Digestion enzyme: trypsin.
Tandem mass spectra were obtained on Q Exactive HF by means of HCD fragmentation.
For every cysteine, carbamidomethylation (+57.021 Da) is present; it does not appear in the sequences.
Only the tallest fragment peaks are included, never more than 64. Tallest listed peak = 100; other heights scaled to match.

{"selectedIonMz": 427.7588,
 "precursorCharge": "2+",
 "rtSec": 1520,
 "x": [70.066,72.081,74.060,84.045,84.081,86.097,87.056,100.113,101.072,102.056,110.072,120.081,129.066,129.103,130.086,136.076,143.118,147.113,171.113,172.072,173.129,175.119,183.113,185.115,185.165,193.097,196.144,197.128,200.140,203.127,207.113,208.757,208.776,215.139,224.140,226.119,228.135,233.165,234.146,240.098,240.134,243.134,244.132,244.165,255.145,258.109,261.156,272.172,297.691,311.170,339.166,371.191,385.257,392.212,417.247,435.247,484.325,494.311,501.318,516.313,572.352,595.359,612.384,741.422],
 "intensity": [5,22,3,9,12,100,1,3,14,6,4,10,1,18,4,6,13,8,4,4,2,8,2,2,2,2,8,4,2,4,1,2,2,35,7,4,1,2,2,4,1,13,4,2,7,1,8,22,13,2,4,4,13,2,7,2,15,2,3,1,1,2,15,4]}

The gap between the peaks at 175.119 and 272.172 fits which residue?
A difference of 97.053 is observed; it matches proline (P), residue mass 97.053.

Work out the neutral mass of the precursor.
853.503 Da, from (m/z − 1.00728) × 2.

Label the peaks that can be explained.
y1 +R 175.119, y2 +P 272.172, y3 +L 385.257, y4 +V 484.325, y5 +Q 612.384, y6 +E 741.422, b2 +LE 243.134, b3 +Q 371.191, y2-NH3 255.145, y5-NH3 595.359, a2 215.139, internal-QV-CO 200.140, internal-QV 228.135, internal-EQ-H2O 240.098, internal-EQ 258.109, immonium P 70.066, immonium V 72.081, immonium E-H2O 84.045, immonium L/I 86.097, immonium Q 101.072, immonium E 102.056

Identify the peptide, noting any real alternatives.
LEQVLPR
ID confidence: 0.99

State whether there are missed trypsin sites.
Count: 0.

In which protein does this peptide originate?
Intraflagellar transport protein 172 homolog (IFT172, Q9UG01), residues 1658 to 1664.